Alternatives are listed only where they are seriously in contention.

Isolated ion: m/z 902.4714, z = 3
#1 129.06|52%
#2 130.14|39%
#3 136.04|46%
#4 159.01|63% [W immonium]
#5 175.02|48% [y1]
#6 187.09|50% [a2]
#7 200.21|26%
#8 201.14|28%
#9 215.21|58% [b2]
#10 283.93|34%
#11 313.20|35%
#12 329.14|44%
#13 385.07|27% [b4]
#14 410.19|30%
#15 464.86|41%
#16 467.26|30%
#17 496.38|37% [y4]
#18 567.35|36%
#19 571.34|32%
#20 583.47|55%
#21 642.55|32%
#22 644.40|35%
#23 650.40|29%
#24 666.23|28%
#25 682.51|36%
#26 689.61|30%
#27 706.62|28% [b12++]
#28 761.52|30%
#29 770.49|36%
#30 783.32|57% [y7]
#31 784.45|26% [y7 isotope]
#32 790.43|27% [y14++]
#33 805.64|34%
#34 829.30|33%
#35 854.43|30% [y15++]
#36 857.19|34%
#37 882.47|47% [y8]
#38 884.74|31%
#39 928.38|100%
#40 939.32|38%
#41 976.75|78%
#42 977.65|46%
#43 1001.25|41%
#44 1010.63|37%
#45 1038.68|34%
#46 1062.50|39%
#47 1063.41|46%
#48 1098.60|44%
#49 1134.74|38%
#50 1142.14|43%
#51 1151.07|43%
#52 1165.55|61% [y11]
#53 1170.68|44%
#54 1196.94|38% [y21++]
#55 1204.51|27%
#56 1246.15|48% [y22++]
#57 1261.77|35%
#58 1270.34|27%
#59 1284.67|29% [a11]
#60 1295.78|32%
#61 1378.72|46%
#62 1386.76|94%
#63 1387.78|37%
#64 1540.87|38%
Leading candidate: TLVALFTDHQWVEPSVVTADLHAR (99%)
Chemical formula: C123H189N33O36; Explained intensity: 26%; Bonds covered: 11 of 23; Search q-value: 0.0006; Order not shown by the fragments: T1-L2, L5-H9, W11-V12, P14-V16, T18-D20, L21-A23

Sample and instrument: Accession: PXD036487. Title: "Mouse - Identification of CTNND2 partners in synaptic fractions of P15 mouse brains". This sample is of Mus musculus origin. Sample conditions: strain: Swiss; material: brain synaptic membrane fraction; time: postnatal day 15. The protease here was trypsin. Fragmentation was carried out by HCD, with Orbitrap Fusion as the instrument. Fragment tolerance: 0.5 m/z.